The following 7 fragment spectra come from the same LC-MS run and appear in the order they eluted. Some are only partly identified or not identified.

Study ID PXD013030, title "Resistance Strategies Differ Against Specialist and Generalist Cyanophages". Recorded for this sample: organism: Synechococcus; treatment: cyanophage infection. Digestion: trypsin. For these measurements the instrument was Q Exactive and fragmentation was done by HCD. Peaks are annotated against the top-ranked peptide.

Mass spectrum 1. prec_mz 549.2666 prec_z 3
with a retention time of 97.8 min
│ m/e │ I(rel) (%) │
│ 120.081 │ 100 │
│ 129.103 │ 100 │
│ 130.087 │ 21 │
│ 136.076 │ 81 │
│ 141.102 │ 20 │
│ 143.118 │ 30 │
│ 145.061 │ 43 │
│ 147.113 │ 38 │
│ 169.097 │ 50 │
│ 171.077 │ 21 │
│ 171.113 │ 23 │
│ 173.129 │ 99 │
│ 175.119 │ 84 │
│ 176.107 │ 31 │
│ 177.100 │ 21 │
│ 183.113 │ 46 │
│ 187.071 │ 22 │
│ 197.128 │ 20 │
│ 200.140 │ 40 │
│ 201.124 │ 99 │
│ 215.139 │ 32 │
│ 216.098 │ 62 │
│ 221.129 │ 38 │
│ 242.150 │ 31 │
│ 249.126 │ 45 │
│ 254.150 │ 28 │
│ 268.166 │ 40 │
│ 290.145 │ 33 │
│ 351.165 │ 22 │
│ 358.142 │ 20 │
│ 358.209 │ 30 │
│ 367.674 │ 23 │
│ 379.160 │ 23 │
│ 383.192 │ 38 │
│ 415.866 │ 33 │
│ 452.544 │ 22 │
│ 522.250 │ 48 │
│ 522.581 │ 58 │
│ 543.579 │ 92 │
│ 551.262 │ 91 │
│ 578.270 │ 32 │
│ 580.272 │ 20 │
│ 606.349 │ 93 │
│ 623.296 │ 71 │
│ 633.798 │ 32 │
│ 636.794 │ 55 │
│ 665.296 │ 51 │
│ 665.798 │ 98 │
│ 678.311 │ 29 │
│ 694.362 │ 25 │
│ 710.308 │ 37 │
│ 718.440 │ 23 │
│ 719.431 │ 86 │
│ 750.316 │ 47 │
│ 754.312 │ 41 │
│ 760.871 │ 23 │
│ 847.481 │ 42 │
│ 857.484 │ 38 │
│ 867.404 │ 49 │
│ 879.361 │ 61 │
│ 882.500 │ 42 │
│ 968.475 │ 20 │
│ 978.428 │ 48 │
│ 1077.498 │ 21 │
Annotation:
- imm(Y), 136.076
- y1, 175.119
- b2, 187.071
- int(PAV), 268.166
- b4-H2O, 383.192
- y4, 578.270
- y11 2+, 623.296
- y6, 750.316
- y7, 879.361
- y8, 978.428
- y9, 1077.498
Proposed sequence: EGITPAVVEGDSYH(+15.99)R (70%)

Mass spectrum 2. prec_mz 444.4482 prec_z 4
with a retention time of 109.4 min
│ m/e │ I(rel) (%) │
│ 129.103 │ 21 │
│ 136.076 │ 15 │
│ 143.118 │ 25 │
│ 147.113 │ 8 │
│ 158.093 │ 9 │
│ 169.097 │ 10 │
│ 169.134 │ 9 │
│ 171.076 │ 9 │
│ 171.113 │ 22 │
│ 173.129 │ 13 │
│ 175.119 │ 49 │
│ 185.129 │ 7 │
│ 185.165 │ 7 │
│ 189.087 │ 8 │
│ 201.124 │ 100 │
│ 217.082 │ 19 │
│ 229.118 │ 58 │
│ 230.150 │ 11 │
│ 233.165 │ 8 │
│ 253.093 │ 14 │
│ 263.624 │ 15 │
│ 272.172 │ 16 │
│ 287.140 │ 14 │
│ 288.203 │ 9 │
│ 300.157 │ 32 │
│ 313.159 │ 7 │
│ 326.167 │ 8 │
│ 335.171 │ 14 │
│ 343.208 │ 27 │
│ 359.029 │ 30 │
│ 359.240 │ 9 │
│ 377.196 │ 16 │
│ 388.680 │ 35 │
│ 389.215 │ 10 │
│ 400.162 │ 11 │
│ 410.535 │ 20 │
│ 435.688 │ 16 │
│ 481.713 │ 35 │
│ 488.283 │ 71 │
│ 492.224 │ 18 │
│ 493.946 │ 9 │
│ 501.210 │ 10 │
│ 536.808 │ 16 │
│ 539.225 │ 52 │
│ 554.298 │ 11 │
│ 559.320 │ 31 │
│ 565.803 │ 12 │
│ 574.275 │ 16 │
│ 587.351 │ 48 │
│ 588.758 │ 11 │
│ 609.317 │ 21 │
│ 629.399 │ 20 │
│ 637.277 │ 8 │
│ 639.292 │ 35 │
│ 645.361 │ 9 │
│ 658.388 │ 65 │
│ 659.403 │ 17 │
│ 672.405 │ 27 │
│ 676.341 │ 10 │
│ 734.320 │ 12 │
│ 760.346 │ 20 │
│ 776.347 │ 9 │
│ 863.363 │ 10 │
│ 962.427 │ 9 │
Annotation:
- y1-NH3, 158.093
- y1, 175.119
- y3, 377.196
- y6 2+, 388.680
- b3, 400.162
- y8 2+, 481.713
- y4, 492.224
- b4, 501.210
- y9 2+, 539.225
- y10 2+, 588.758
- y5, 639.292
- y6, 776.347
Proposed sequence: FDHTPVDGEHFDMAR via the M+1 peak (99%)

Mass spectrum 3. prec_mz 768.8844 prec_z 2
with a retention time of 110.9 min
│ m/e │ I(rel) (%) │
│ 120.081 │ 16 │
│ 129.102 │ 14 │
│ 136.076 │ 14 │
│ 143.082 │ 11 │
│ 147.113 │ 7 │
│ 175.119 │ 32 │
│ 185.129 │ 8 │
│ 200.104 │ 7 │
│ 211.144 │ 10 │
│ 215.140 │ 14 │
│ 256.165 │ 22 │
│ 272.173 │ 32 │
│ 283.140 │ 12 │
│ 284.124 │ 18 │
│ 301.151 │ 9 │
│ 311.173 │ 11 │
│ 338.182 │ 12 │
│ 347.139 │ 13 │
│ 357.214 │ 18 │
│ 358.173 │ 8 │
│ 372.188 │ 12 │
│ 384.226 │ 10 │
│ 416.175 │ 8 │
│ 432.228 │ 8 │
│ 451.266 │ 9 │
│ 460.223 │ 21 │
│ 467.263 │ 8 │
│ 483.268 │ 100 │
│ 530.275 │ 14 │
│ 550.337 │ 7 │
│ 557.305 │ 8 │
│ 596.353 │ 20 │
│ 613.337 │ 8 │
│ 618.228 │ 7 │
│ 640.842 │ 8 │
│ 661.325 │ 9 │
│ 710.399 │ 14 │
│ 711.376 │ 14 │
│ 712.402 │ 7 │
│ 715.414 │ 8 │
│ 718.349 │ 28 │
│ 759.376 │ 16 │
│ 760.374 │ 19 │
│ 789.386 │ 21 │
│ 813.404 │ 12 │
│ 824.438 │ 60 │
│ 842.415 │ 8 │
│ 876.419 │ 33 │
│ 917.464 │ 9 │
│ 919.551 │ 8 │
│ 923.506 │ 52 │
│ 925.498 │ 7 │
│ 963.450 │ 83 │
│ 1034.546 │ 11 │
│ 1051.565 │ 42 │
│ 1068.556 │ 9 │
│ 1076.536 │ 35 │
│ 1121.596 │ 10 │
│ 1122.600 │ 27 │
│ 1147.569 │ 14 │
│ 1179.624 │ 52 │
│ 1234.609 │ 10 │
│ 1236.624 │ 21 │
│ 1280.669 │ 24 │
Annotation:
- imm(Y), 136.076
- y1, 175.119
- b2-H2O, 283.140
- b2-NH3, 284.124
- b2, 301.151
- y2, 338.182
- b3, 416.175
- y3, 451.266
- y4, 550.337
- b5, 618.228
- y11 2+, 711.376
- prec-NH3 2+, 760.374
- y7, 919.551
- y8, 1034.546
- y9, 1121.596
- y10, 1236.624
Proposed sequence: DK(+57.02)DSDQLQVIYR (65%); (+57.02)-DKDSDQLQVIYR (5%)

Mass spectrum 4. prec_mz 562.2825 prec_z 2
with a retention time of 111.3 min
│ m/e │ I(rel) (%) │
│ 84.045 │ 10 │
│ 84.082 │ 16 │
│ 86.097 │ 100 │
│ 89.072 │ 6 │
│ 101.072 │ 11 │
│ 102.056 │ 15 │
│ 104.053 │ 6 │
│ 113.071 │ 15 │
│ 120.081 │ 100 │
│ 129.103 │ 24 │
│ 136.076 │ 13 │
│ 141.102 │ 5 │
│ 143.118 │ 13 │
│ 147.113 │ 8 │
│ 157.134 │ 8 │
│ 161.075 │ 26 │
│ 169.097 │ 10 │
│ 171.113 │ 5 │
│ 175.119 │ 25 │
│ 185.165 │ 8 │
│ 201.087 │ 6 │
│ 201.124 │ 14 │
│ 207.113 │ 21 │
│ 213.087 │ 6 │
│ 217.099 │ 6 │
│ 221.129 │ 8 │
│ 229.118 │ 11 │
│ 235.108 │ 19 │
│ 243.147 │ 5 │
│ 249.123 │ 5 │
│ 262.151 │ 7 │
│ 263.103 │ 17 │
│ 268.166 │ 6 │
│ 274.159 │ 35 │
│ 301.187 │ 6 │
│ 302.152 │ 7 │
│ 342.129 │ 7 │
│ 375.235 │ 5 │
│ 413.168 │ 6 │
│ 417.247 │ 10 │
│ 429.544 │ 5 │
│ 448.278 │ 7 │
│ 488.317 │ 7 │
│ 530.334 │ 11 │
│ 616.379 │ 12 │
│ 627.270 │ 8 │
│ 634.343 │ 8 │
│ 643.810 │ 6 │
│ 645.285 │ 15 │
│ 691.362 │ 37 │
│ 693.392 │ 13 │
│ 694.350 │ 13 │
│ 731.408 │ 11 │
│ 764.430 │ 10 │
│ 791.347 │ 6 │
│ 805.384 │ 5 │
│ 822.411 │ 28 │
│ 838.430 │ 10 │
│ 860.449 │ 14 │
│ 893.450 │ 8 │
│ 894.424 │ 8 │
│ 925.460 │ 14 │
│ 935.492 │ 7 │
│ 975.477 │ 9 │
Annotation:
- imm(E-H2O), 84.045
- imm(L/I), 86.097
- imm(E), 102.056
- imm(F), 120.081
- y1, 175.119
- a2, 235.108
- y2, 262.151
- b2, 263.103
- y3, 375.235
- y4, 488.317
- y6, 616.379
- y7, 731.408
- y8, 860.449
- y9, 975.477
Proposed sequence: FDEDGALISR via the M+1 peak (90%)

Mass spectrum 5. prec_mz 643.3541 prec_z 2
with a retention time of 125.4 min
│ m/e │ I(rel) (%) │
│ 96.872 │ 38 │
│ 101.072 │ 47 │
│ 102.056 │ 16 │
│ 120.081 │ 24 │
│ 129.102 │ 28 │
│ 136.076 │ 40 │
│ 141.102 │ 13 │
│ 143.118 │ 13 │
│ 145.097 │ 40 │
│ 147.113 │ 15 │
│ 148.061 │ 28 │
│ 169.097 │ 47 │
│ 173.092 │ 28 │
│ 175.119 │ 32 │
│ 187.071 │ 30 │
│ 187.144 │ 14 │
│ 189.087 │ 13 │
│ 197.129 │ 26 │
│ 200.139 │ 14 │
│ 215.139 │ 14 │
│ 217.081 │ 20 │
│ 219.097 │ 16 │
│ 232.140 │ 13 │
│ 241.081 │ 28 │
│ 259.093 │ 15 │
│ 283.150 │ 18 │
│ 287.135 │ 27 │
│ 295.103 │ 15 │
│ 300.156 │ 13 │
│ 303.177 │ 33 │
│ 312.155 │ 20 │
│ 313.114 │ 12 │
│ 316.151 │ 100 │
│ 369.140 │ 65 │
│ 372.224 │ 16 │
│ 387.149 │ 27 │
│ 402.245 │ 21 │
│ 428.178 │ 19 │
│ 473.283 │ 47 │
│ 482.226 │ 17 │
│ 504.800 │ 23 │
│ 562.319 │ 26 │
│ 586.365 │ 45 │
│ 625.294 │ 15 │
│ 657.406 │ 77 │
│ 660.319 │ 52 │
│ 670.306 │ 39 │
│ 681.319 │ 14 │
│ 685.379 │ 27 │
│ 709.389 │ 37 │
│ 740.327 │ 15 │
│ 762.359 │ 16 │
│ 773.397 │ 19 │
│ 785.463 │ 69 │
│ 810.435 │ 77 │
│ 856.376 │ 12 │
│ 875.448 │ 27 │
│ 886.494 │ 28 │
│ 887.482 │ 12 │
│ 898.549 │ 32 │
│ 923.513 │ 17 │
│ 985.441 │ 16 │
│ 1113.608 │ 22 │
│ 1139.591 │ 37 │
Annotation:
- imm(Q), 101.072
- a1, 102.056
- y1, 175.119
- y2, 232.140
- b2-H2O, 241.081
- b2, 259.093
- y3, 303.177
- b3-H2O, 369.140
- b3, 387.149
- y4, 402.245
- y5, 473.283
- b4-H2O, 482.226
- y6, 586.365
- y7, 657.406
- b6-H2O, 681.319
- y8, 785.463
- y9, 898.549
Proposed sequence: EEQLQALAVAGR via the M+1 peak (99%)

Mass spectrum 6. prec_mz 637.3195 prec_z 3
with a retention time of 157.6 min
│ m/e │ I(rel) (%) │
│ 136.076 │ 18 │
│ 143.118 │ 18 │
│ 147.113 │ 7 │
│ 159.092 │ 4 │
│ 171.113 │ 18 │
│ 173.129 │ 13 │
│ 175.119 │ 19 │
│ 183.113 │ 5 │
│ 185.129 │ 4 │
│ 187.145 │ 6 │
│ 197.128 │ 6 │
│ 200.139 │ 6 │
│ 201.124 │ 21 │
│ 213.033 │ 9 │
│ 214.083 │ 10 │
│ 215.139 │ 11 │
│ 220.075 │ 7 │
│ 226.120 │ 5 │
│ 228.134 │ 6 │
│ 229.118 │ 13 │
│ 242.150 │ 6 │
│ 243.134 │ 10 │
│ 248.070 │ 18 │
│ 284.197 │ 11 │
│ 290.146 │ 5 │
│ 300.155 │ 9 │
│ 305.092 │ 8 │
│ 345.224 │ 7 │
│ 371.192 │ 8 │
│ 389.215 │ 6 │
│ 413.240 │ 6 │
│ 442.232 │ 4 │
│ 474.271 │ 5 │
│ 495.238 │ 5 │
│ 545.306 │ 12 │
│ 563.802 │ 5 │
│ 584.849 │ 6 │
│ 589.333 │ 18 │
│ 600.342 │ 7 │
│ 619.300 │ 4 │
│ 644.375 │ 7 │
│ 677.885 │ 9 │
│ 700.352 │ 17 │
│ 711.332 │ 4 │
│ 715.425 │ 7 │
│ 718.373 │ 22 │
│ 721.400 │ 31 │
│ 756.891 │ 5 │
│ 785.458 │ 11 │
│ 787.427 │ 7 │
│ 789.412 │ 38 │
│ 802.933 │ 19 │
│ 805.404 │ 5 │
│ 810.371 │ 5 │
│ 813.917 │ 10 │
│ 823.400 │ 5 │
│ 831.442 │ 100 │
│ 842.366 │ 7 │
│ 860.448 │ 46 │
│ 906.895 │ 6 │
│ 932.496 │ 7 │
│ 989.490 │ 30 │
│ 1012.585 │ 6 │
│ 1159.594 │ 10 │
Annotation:
- imm(Y), 136.076
- imm(W), 159.092
- y1, 175.119
- a2, 220.075
- int(AVA), 242.150
- b2, 248.070
- int(IAV), 284.197
- int(VAE), 300.155
- b3, 305.092
- y3, 345.224
- int(AVAE), 371.192
- int(VAEI), 413.240
- y4, 474.271
- y5, 545.306
- y11 2+, 584.849
- y6, 644.375
- y12 2+, 677.885
- y13 2+, 721.400
- y14 2+, 802.933
- y15 2+, 831.442
- y10, 1012.585
Proposed sequence: SC(+57.02)GYSWRPSIAVAEIGR via the M+1 peak (99%)

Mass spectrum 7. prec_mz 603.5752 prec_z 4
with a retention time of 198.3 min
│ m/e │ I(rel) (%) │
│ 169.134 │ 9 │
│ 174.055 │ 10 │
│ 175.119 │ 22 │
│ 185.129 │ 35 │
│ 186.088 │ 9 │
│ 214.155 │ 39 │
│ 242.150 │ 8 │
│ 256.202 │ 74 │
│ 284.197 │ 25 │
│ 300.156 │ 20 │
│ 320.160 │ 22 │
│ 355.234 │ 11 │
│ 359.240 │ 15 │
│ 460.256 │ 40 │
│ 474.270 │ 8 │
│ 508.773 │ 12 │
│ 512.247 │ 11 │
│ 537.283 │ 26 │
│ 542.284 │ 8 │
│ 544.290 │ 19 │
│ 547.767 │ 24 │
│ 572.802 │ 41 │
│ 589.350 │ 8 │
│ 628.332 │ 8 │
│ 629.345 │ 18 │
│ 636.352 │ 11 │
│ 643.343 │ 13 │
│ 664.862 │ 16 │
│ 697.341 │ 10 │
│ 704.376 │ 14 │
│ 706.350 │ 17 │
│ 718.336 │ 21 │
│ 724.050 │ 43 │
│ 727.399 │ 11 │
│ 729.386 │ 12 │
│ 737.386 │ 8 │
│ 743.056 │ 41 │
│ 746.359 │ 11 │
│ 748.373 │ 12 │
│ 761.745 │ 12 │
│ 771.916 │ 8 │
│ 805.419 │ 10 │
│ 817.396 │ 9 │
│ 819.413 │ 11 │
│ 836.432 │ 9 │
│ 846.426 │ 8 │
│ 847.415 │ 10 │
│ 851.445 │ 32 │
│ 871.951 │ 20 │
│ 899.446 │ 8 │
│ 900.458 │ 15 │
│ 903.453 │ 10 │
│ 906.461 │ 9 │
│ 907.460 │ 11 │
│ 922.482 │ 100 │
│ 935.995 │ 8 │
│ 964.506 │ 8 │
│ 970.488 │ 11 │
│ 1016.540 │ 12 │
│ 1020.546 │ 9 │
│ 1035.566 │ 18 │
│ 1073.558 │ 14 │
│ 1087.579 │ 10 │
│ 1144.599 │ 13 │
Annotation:
- y1, 175.119
- b2, 185.129
- int(IAG), 242.150
- b3, 300.156
- int(IAGL), 355.234
- y3, 359.240
- y4, 474.270
- y8 2+, 508.773
- y9 2+, 537.283
- b11 2+, 542.284
- y10 2+, 572.802
- y11 2+, 629.345
- y18 3+, 643.343
- y12 2+, 664.862
- y6, 718.336
- y13 2+, 729.386
- y21 3+, 743.056
- y17 2+, 900.458
- y7, 903.453
- y18 2+, 964.506
- y8, 1016.540
- y9, 1073.558
- y10, 1144.599
Proposed sequence: ALDAIKAEAAEAIAGLK(+57.02)EDDAIR (75%)